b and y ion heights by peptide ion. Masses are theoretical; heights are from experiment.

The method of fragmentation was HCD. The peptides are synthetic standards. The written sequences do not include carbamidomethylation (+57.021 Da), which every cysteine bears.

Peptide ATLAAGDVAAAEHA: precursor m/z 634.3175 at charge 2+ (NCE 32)
173.09 31 b2
227.11 58 y2
286.18 42 b3
356.16 25 y3
357.21 37 b4
427.19 27 y4
498.23 46 y5
569.27 51 y6
668.34 33 y7
783.36 21 y8
840.38 95 y9
911.42 100 y10
982.46 67 y11

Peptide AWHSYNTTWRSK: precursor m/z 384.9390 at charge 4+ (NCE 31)
147.11 34 y1
234.14 14 y2
260.15 3 y6^3+
288.67 14 y4^2+
339.19 20 y5^2+
389.71 15 y6^2+
390.25 20 y3
395.18 14 b3
427.21 12 y10^3+
446.74 14 y7^2+
464.21 5 b11^3+
482.21 5 b4
489.24 5 y11^3+
528.27 21 y8^2+
571.78 13 y9^2+
574.25 5 b9^2+
576.33 100 y4
640.31 11 y10^2+
645.28 3 b5
677.37 52 y5
778.42 13 y6
892.46 10 y7
1055.53 4 y8
1142.56 3 y9

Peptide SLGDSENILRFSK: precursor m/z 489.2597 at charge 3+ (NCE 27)
147.11 1 y1
201.12 9 b2
234.14 1 y2
381.21 1 y3
503.79 1 y8^2+
537.31 2 y4
547.30 11 y9^2+
604.82 5 y10^2+
633.33 100 y11^2+
650.40 4 y5
689.87 3 y12^2+
763.48 1 y6
877.53 2 y7